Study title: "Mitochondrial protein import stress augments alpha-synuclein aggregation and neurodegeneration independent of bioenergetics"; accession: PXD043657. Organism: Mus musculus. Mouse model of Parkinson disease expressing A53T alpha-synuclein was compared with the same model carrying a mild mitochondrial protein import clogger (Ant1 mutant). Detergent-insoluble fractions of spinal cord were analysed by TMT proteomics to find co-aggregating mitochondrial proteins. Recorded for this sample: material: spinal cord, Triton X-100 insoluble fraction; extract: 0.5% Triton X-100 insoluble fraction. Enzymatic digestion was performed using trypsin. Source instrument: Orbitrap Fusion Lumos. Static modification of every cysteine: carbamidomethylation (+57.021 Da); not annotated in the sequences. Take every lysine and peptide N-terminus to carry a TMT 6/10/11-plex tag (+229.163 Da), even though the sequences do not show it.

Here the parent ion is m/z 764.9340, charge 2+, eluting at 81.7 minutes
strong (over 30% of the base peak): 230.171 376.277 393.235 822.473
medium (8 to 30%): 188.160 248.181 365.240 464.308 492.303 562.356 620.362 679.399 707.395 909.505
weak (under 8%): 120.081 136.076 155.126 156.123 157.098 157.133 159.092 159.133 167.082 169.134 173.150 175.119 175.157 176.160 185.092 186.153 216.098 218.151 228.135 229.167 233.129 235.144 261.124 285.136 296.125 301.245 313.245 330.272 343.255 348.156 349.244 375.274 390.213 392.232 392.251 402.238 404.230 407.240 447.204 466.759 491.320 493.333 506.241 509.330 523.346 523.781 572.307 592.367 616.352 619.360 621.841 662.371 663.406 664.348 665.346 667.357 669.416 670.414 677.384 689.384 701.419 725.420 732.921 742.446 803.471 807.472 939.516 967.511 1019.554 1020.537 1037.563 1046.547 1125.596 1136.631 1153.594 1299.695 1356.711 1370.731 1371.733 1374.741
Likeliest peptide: YVQSPYWK
Confidence in the match: high, 99%
Runners-up: none in contention
Mods: only the fixed ones | Mass error: +2.8 ppm | Explained intensity: 76% | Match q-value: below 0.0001 | Source protein: FRY like transcription coactivator (Fryl, F8VQ05) | Species: Mus musculus | Observed mass: 1527.853 Da
Peak labels:
136.08 immonium Y
157.10 int(SP-28)
159.09 immonium W
167.08 int(SP-18)
185.09 int(SP)
216.10 int(QS)
228.14 int(VQ)
230.17 whole tag
233.13 int(PY-28)
261.12 int(PY)
348.16 int(SPY)
365.24 a1
376.28 y1
393.24 b1
447.20 int(PYW)
464.31 a2
492.30 b2
562.36 y2
592.37 a3
620.36 b3
679.40 a4
689.38 b4-18
707.40 b4
725.42 y3
822.47 y4
909.51 y5
939.52 a6
967.51 b6
1019.55 y6-18
1020.54 y6-17
1037.56 y6
1125.60 a7
1136.63 y7
1153.59 b7